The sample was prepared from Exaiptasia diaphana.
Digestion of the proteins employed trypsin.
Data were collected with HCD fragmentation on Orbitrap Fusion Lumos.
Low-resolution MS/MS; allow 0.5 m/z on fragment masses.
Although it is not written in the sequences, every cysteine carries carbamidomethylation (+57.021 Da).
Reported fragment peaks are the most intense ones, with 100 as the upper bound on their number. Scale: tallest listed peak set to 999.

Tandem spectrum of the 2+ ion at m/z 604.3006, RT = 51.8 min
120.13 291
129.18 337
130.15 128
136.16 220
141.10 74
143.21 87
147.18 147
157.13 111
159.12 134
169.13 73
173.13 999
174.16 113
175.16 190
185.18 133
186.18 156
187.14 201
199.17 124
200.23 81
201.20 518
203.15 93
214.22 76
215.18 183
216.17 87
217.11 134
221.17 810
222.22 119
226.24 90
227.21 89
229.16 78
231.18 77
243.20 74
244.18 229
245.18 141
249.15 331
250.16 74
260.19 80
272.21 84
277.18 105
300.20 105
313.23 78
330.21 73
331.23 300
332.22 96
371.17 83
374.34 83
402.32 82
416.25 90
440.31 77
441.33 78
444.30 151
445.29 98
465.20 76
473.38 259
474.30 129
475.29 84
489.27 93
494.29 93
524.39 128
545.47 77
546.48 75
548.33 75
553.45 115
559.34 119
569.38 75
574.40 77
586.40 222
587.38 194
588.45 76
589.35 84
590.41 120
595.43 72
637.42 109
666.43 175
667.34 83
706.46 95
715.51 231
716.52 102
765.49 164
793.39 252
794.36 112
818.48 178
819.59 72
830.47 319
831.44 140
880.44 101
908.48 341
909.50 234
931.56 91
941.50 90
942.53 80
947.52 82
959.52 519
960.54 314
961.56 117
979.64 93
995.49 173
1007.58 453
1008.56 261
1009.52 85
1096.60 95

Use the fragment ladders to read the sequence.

Given a precursor m/z of 604.3006 and a charge of 2+, the neutral mass equals 1206.587 Da.

The y ions, taken from the C-terminus, build up from water plus a proton (19.018):
y1 175.16: +156.14 = R
y3 402.32: +227.16 = a gap, perhaps A + R, or K/Q + V, or L/I + N
y4 473.38: +71.06 = A
y5 586.40: +113.02 = L/I
y6 715.51: +129.11 = E
y7 830.47: +114.96 = D
y8 959.52: +129.05 = E
From: last y ion; to: whole peptide (MH+); difference: 248.07 = a gap, perhaps F + T, or M(+15.99) + T

So far the sequence reads [gap 248.07]EDELA[gap 227.16]R, with masses in place of the unread parts. Read L as L or I.

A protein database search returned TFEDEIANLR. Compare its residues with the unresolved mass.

TF accounts for the 248.07 gap (calc. 248.116).
NL accounts for the 227.16 gap (calc. 227.127).
Its calculated mass is 1206.588 Da, and the precursor gives 1206.587.

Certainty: 99%
Peak assignments: {"immonium F": 120.13, "y1-H2O": 157.13, "y1": 175.16, "a2": 221.17, "b2-H2O": 231.18, "b2": 249.15, "y3": 402.32, "a4": 465.20, "y4": 473.38, "y5-NH3": 569.38, "y5": 586.40, "p-H2O(2+)": 595.43, "y6": 715.51, "y6 M+1": 716.52, "y7": 830.47, "y7 M+1": 831.44, "y8-H2O": 941.50, "y8": 959.52, "y8 M+1": 960.54}